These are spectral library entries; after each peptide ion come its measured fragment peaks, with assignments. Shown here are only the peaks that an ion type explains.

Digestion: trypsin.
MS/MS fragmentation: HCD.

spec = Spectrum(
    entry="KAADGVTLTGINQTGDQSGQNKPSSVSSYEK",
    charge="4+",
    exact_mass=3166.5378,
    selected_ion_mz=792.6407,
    moz=[243.108,243.145,258.145,276.155,386.203,420.233,429.241,439.218,448.745,514.293,526.250,542.291,571.312,613.279,625.329,633.629,635.342,643.340,676.314,677.357,685.865,705.844,714.330,749.357,756.424,788.138,788.387,788.637,799.377,804.708,804.876,857.471,870.901,896.482,899.414,914.493,949.938,983.465,1004.960,1005.461,1013.967,1027.576,1062.476,1070.989,1141.624,1156.045],
    intensity=[11,5,8,6,10,7,4,7,18,15,8,18,12,16,8,6,19,20,7,9,16,8,15,9,21,38,74,100,7,7,7,13,7,8,71,45,55,41,5,8,19,24,13,41,7,7],
    assignment=["internal NQ","internal NK","y2-18","y2","b4","b9-18^2","b9^2","y3","b10-18^2","b11^2","y4","b6","b12^2","y5","b7-18","y18^3","b13^2","b7","y19^3","b14-17^2","b14^2","y13^2","y20^3","y14^2","b8","prec-18^4","prec-17^4","prec-17^4 M+1","y7","y23^3","y15-17^2","b9","y16^2","b10-18","y17^2","b10","y18^2","y9","y19-18^2","y19-17^2","y19^2","b11","y20-17^2","y20^2","b12","y22^2"]
)
Confidence in the match: high